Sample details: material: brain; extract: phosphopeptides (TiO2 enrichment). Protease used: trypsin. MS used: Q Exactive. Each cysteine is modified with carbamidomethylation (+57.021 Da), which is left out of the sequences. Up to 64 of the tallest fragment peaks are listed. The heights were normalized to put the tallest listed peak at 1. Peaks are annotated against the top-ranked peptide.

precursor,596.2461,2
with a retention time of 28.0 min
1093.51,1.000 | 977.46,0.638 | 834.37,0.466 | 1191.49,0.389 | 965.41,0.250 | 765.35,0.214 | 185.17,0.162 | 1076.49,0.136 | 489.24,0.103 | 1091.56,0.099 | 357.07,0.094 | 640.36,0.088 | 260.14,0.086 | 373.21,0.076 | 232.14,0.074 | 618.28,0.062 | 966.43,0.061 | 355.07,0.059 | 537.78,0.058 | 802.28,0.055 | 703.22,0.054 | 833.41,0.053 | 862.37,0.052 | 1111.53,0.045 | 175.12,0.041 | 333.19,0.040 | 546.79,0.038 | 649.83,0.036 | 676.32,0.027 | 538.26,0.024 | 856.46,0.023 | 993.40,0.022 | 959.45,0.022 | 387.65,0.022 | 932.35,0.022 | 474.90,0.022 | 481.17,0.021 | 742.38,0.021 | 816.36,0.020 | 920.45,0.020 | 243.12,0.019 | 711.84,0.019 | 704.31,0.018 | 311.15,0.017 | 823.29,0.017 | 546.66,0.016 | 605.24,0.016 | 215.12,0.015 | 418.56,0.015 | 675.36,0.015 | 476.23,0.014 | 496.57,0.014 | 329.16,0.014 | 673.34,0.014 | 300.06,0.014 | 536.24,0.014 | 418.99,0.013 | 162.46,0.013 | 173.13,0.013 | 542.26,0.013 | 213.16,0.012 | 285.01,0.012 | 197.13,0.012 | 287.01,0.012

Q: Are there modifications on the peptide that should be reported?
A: Yes. To be listed: phosphorylation on S3.

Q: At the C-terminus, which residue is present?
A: Arginine [R].

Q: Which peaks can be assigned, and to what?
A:
- y1, 175.12
- y2, 232.14
- y5, 489.24
- y6, 618.28
- y7, 765.35
- y8, 932.35
- b2, 260.14
- y8-H3PO4, 834.37
- y9-H3PO4, 965.41
- b2-NH3, 243.12
- b3-H3PO4, 329.16
- b4-H3PO4, 476.23
- b8-H3PO4, 862.37
- parent, 1191.49

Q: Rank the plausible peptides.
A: KMS(+79.97)FEGAEGR
Probability: 99%

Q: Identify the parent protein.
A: Protein prune homolog 2 (LOC113083900, A0A6P6NNN5, Carassius auratus), residues 47 to 56 (shared; other genes: 1).